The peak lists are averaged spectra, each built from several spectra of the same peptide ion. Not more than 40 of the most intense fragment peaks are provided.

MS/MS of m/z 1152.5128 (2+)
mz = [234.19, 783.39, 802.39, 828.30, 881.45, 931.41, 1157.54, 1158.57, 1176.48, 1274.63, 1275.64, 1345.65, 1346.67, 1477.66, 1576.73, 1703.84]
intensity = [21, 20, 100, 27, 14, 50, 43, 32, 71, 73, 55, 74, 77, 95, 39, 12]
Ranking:
  LQEDDGAVMAVEDEGPGIDESK: high, 90%
Chemical formula: C94H150N24O41S
Share of listed intensity explained: 70%
Taxon: Escherichia coli
Annotation: 234.19 y2 | 802.39 y8 | 828.30 b8 | 931.41 y9 | 1157.54 y11-H2O | 1158.57 y11-H2O 13C | 1274.63 y12 | 1275.64 y12 13C | 1345.65 y13 | 1346.67 y13 13C | 1703.84 y17

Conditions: Sampled organism(s): Escherichia coli. For these spectra the fragmentation method was HCD. Fragment tolerance: 0.5 m/z.